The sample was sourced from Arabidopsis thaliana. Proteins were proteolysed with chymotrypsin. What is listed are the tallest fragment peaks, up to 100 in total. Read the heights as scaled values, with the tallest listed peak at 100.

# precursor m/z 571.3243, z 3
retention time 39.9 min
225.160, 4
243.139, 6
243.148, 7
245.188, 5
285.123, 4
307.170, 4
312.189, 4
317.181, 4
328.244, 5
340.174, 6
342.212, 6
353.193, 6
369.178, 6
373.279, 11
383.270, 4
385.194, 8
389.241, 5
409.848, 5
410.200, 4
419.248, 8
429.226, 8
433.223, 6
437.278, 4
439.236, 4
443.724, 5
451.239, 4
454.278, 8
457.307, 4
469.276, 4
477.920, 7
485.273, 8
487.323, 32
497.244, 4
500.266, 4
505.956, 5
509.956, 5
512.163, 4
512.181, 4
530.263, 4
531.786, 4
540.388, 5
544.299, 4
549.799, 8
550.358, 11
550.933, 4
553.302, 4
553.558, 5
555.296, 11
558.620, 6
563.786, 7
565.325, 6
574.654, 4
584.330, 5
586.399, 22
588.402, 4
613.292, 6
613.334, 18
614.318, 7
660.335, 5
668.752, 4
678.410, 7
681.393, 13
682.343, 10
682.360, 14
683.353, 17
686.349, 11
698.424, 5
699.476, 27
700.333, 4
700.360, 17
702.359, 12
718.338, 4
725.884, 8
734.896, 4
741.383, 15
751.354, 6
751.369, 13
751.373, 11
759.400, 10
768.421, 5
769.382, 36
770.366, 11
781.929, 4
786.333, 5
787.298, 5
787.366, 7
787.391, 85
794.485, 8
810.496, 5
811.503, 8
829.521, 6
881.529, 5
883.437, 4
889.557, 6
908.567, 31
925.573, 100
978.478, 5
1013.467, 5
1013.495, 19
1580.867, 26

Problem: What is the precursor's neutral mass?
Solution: First m/z − 1.00728, then × 3: 1710.951 Da.

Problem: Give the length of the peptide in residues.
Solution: It contains 16 residues.

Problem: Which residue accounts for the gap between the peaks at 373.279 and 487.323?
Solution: The observed gap, 114.044, agrees with the residue mass of asparagine (N), 114.043.

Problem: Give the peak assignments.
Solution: 245.188: y2, 373.279: y3, 487.323: y4, 586.399: y5, 699.476: y6, 925.573: y8, 485.273: b4, 243.139: b4++, 613.334: b6, 307.170: b6++, 700.360: b7, 787.391: b8, 1013.495: b10, 563.786: b11++, 1580.867: b15, 810.496: y7-H2O, 811.503: y7-NH3, 454.278: y8-H2O++, 369.178: b3-NH3, 682.360: b7-H2O, 769.382: b8-H2O, 770.366: b8-NH3, 385.194: b8-H2O++, 725.884: b14-NH3++, 781.929: b15-H2O++, 759.400: a8, 565.325: precursor-H2O+++, 342.212: internal-VNK, 553.302: internal-PELVN, 681.393: internal-PELVNK

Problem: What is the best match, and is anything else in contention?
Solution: KQEVAGSSPELVNKLI
Assignment confidence: very high

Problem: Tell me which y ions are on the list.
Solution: y2, y3, y4, y5, y6 and y8.

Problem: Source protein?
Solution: Shaggy-related protein kinase eta (ASK7, Q39011), residues 347 to 362 (other genes whose proteins hold it: 2).

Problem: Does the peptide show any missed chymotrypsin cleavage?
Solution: The count is 2, after L11 and L15.

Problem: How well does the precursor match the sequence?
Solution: Calculation gives m/z 571.3245, hence an error of -0.3 ppm.